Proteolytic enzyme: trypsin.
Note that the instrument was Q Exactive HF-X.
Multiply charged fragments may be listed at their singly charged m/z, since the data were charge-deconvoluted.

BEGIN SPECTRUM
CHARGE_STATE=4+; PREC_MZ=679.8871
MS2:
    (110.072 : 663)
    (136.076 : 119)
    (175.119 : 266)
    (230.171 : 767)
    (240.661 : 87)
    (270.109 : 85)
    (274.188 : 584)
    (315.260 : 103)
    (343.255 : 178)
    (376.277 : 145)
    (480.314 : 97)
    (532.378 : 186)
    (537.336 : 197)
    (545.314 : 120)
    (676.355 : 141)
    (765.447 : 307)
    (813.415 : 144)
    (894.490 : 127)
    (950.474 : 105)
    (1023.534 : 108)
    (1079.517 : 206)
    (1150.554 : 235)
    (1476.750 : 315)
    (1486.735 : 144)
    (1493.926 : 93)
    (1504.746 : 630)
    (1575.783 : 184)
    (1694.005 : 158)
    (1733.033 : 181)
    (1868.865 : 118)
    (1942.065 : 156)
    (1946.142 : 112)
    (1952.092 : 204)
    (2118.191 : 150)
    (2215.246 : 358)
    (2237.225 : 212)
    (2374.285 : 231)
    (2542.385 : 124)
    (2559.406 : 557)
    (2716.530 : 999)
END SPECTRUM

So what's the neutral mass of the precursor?
The m/z less the proton mass (1.00728), all multiplied by 4, is 2715.519 Da.

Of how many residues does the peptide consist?
Residues: 17.

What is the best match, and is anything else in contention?
[TMT6plex]-LHGLDEEAEQK[TMT6plex]LFSEK[TMT6plex]R
Match probability: 99%

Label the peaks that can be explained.
y(1) (175.119) | y(2) (532.378) | y(8) (1493.926) | y(10) (1694.005) | y(12) (1952.092) | y(15) (2237.225) | y(16) (2374.285) | b(1) (343.255) | b(2) (480.314) | b(2)^2+ (240.661) | b(3) (537.336) | b(5) (765.447) | b(6) (894.490) | b(7) (1023.534) | a(1) (315.260) | parent (2716.530) | imm(H) (110.072) | whole tag (230.171)

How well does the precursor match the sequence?
m/z (calc) = 679.8864; error = +1.1 ppm.

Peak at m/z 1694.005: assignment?
Assignment for m/z 1694.005: y(10), i.e. the last 10 residues (AEQKLFSEKR), charge 1+.

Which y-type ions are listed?
y1, y2, y8, y10, y12, y15 and y16.

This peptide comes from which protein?
DNA replication licensing factor MCM4 (MCM4, P33991), residues 429 to 445.